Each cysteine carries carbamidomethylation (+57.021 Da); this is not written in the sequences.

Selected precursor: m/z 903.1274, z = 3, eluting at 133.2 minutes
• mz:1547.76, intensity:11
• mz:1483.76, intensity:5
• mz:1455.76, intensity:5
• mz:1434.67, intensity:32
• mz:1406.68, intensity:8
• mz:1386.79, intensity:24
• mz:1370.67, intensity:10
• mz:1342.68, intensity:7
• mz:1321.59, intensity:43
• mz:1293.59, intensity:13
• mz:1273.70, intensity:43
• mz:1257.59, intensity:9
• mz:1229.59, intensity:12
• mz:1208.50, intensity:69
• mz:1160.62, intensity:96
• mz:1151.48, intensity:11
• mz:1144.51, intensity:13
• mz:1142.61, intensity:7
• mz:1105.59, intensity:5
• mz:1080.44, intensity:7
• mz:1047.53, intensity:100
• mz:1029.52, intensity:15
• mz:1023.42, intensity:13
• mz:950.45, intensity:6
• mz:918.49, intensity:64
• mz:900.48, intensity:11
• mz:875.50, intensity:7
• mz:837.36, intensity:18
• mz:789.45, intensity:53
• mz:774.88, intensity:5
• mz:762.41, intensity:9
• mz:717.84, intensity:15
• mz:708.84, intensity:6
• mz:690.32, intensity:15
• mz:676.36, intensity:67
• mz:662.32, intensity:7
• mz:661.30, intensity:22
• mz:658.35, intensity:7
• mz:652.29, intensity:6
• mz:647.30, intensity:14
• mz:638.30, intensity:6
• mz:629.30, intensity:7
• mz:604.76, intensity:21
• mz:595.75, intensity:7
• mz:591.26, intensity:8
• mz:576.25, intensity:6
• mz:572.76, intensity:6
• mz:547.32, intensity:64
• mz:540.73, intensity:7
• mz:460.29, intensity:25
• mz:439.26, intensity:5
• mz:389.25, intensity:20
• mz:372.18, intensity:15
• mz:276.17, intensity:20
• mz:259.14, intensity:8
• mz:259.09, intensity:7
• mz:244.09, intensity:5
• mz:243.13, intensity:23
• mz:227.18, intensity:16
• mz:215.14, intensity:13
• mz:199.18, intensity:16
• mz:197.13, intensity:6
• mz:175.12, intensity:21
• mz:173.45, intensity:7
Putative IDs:
* DRDGFVM(ox)GEGAGILILEELESALTR (99%)
Formula: C116H191N31O41S; Calculated monoisotopic mass: 2706.3534 Da; Matched intensity: 92%; Bonds covered: 19 of 24; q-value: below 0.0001; Protein: 3-oxoacyl-[acyl-carrier-protein] synthase 2 (fabF, D5RC74); Location: 225-249; Organism: Fusobacterium nucleatum; Neutral mass: 2706.360 Da
Interpreted peaks:
m/z 175.12: y1
m/z 197.13: internal-LT-H2O
m/z 199.18: internal-IL-CO
m/z 215.14: internal-LT
m/z 227.18: internal-IL
m/z 243.13: internal-LE
m/z 244.09: internal-GEG
m/z 259.09: internal-EE
m/z 259.14: y2-NH3
m/z 276.17: y2
m/z 372.18: internal-LEE
m/z 389.25: y3
m/z 460.29: y4
m/z 540.73: b10++
m/z 547.32: y5
m/z 576.25: b11++
m/z 591.26: b5
m/z 595.75: b12-H2O++
m/z 604.76: b12++
m/z 652.29: b13-H2O++
m/z 658.35: y6-H2O
m/z 661.30: b13++
m/z 662.32: a6
m/z 676.36: y6
m/z 690.32: b6
m/z 708.84: b14-H2O++
m/z 717.84: b14++
m/z 789.45: y7
m/z 837.36: b7
m/z 900.48: y8-H2O
m/z 918.49: y8
m/z 1023.42: b9
m/z 1029.52: y9-H2O
m/z 1047.53: y9
m/z 1080.44: b10
m/z 1142.61: y10-H2O
m/z 1144.51: b12-CH4SO
m/z 1151.48: b11
m/z 1160.62: y10
m/z 1208.50: b12
m/z 1257.59: b13-CH4SO
m/z 1273.70: y11
m/z 1293.59: a13
m/z 1321.59: b13
m/z 1370.67: b14-CH4SO
m/z 1386.79: y12
m/z 1406.68: a14
m/z 1434.67: b14
m/z 1483.76: b15-CH4SO
m/z 1547.76: b15

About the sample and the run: Organism: Fusobacterium nucleatum subsp. nucleatum ATCC 23726. Recorded for this sample: strain: ATCC 23726; material: cells; genome: NZ_CP028109.1. Digestion was done with trypsin. Data were collected with HCD fragmentation on Orbitrap Fusion.